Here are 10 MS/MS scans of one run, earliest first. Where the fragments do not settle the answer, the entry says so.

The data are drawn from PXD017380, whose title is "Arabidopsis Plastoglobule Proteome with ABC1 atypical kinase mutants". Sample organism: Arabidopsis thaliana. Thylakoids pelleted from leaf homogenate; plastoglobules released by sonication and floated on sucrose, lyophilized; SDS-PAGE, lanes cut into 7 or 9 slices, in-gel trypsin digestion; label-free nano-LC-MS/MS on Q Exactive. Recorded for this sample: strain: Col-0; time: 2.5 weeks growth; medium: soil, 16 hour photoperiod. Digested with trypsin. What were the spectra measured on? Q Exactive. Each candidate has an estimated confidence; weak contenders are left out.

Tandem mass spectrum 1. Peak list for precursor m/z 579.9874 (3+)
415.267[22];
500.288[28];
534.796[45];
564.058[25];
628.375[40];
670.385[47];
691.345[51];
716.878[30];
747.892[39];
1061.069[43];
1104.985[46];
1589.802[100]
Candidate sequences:
#1 RTIEKPVEDPSELPK - 90%
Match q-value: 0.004
Assignments: {"b12++": 691.345, "y6": 670.385, "b9++": 534.796, "b5": 628.375, "b13++": 747.892, "b4": 500.288}

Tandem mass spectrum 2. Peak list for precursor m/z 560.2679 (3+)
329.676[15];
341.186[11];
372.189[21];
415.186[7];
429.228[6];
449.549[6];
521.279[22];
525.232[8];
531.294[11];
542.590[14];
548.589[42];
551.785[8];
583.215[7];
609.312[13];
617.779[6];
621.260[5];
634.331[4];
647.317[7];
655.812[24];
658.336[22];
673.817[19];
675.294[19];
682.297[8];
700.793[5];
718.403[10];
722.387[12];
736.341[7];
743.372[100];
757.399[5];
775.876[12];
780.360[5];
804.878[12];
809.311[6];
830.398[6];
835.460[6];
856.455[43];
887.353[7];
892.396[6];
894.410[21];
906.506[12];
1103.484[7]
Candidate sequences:
#1 AGGFPEPEIVHYNPK, carrying an aluminium ion in place of three protons (+23.958 Da) at an undetermined site - 90%
Assignments: {"y5": 658.336, "y4": 521.279, "y11++": 673.817, "y5++": 329.676, "y13++": 775.876, "y3-NH3": 341.186, "b6": 583.215, "b8": 809.311, "y6": 757.399}

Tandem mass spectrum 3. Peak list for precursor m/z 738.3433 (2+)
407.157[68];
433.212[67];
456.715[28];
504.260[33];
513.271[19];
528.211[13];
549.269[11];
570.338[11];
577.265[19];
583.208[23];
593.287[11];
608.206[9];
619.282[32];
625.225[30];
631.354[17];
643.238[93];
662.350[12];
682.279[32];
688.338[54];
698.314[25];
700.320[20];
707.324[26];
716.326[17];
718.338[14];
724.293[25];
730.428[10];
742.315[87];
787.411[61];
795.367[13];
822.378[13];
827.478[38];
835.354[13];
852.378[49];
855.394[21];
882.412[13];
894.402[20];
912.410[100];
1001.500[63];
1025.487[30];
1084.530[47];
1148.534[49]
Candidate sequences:
#1 GGYEITIVDASNGR, carrying an aluminium ion in place of three protons (+23.958 Da) at an undetermined site - 40%
Assignments: {"y6": 643.238, "y7": 742.315, "b4": 407.157, "y4": 433.212, "y5": 504.260, "y6-H2O": 625.225, "y7-H2O": 724.293, "y8": 855.394}

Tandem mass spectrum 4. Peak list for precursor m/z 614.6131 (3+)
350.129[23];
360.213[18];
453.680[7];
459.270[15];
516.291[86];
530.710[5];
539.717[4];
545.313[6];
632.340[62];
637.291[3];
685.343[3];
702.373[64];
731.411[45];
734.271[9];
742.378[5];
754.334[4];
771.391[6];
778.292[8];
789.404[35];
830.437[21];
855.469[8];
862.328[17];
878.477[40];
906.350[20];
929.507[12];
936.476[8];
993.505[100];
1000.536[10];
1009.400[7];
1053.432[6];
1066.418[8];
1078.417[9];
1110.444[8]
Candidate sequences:
#1 HETASIDQFSWGVANR with an aluminium ion in place of three protons (+23.958 Da); the site is not settled - 40%
Assignments: {"y5": 516.291, "y6": 702.373, "y7": 789.404, "b8": 906.350, "y4": 459.270, "b7": 778.292, "y8": 936.476, "b8++": 453.680, "b9": 1053.432, "y7-H2O": 771.391, "y6-NH3": 685.343}

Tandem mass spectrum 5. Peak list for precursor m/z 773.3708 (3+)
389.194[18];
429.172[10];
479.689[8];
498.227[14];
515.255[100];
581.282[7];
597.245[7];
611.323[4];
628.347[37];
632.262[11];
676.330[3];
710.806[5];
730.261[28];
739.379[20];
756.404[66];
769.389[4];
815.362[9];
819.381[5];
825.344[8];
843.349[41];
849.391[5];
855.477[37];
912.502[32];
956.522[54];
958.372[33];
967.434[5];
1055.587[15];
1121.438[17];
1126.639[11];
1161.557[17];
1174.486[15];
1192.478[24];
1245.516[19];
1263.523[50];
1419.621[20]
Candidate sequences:
#1 FKEEDGIDYAAVTVQLPGGER with an aluminium ion in place of three protons (+23.958 Da) (unlocalised) - 90%
Assignments: {"y5": 515.255, "y7": 756.404, "y9": 956.522, "b11": 1263.523, "b7": 843.349, "y8": 855.477, "y6": 628.347, "b8": 958.372, "b6": 730.261, "b10": 1192.478, "y7-NH3": 739.379, "b11-H2O": 1245.516, "b9": 1121.438, "y10": 1055.587, "b10-H2O": 1174.486, "y5-NH3": 498.227, "b11++": 632.262, "y11": 1126.639, "b3": 429.172, "b7-H2O": 825.344, "b8++": 479.689, "y6-NH3": 611.323}

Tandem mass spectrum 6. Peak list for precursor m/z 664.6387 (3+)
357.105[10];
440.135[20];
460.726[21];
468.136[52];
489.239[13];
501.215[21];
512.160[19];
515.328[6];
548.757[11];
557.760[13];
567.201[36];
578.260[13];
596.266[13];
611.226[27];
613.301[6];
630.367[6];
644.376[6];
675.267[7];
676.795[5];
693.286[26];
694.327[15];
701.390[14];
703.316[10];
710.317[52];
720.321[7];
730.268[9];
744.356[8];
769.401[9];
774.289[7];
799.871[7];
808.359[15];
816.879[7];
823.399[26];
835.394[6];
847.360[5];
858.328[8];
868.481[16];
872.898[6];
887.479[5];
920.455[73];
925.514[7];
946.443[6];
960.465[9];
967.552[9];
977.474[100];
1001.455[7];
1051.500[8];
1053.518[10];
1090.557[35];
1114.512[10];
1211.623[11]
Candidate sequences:
#1 TGAEEVYQLGPLNEYER, carrying an aluminium ion in place of three protons (+23.958 Da) at an undetermined site - 90%
Assignments: {"y8": 977.474, "y7": 920.455, "y5": 710.317, "y9": 1090.557, "b6": 611.226, "y6": 823.399, "y5-NH3": 693.286, "y7++": 460.726, "b5": 512.160, "y4-H2O": 578.260, "y4": 596.266, "y8++": 489.239, "b7": 774.289, "y14-H2O++": 872.898}

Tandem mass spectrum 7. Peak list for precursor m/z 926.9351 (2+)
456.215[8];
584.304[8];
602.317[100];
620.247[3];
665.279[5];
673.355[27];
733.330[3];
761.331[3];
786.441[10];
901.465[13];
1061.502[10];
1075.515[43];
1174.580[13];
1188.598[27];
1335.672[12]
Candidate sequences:
#1 GVC(+57.02)SNFLC(+71.04)DLAPGSDVK - 40%
Assignments: {"y6": 602.317, "y10": 1075.515, "y7": 673.355, "y11": 1188.598, "y9": 901.465, "y12": 1335.672, "y8": 786.441, "y6-H2O": 584.304, "internal-PGSDV": 456.215, "b6": 665.279, "b7-NH3": 761.331}

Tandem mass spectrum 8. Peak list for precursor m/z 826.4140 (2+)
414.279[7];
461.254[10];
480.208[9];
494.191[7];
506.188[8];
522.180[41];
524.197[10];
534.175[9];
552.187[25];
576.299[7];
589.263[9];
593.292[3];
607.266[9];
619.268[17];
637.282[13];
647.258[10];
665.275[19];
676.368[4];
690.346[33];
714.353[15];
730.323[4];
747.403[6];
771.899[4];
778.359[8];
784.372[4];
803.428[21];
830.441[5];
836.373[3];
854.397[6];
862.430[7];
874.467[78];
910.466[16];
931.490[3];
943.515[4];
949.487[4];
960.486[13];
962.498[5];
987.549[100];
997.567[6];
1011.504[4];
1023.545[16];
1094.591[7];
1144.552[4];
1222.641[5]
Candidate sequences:
#1 DSPLDIIAINDTGGVK, carrying an aluminium ion in place of three protons (+23.958 Da) at an undetermined site - 40%
Assignments: {"y10": 987.549, "y9": 874.467, "y7": 690.346, "b5": 552.187, "y8": 803.428, "b6": 665.275, "a6": 637.282, "b6-H2O": 647.258, "a5": 524.197, "b5-H2O": 534.175, "b7": 778.359, "y6": 576.299}

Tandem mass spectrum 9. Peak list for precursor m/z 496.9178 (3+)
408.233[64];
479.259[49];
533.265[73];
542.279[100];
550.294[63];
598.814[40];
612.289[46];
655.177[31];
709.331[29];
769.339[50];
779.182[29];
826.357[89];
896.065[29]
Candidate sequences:
#1 EYLPIEGLAAFNK with an aluminium ion in place of three protons (+23.958 Da); the site is not settled - 90%
Assignments: {"y10++": 542.279, "b7": 826.357, "y5-NH3": 533.265, "y5": 550.294, "b6": 769.339, "y4": 479.259, "y11++": 598.814}

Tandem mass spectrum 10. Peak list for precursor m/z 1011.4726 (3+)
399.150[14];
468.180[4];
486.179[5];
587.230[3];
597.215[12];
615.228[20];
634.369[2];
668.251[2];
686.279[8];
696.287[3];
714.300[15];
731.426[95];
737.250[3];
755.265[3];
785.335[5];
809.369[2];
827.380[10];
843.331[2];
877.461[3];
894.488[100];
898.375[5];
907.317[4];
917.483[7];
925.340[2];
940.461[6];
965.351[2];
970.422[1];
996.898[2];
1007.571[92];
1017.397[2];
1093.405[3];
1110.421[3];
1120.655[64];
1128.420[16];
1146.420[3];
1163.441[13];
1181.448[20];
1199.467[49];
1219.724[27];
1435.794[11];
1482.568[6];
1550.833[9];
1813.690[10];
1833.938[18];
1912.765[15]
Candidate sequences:
#1 W(+31.99)NYDGSSTGQAPGEDSEVILYPQAIFR - 35%
Assignments: {"y7": 894.488, "y6": 731.426, "y8": 1007.571, "y9": 1120.655, "b11": 1199.467, "y10": 1219.724, "b11-H2O": 1181.448, "internal-PGEDSE": 615.228, "y16": 1833.938, "b10": 1128.420, "b18": 1912.765, "internal-PGED": 399.150, "y12": 1435.794, "b17": 1813.690, "y13": 1550.833, "y16++": 917.483, "b14": 1482.568, "a3": 468.180, "b6": 755.265, "b6-H2O": 737.250, "y7-NH3": 877.461, "b10-H2O": 1110.421, "y5": 634.369, "b8-H2O": 925.340}